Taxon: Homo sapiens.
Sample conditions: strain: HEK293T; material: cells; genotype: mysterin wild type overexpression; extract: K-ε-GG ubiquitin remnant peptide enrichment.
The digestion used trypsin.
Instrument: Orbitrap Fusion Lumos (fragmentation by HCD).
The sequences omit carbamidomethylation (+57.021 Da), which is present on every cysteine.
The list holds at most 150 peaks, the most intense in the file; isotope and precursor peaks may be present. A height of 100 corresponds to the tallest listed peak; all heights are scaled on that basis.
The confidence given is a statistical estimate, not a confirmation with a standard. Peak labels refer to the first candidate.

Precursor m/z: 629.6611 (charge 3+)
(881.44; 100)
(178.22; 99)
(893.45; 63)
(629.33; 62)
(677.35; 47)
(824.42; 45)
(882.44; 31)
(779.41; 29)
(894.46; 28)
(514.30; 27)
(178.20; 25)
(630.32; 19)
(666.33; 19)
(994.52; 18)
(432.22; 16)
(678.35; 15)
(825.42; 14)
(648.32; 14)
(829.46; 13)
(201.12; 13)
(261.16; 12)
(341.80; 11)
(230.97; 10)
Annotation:
int SI: 201.12
y2: 261.16
b4: 432.22
b6-H2O: 648.32
b6: 666.33
y6: 677.35
y6+i: 678.35
b7: 779.41
y7: 824.42
y7+i: 825.42
b8-CH4SO: 829.46
y8: 881.44
y8+i: 882.44
b8: 893.45
b8+i: 894.46
y9: 994.52
Ranked matches:
1. KGM(+15.99)VFSINLGFSDLTNK (secure, 99%)
Modified residues: oxidation on M3
Molecular formula: C84H135N21O26S
Calculated monoisotopic mass: 1885.9608 Da
Precursor error: +0.4 ppm
Protein: FACT complex subunit SPT16 (SUPT16H, Q9Y5B9)
Location: 373-389
Protein's organism: Homo sapiens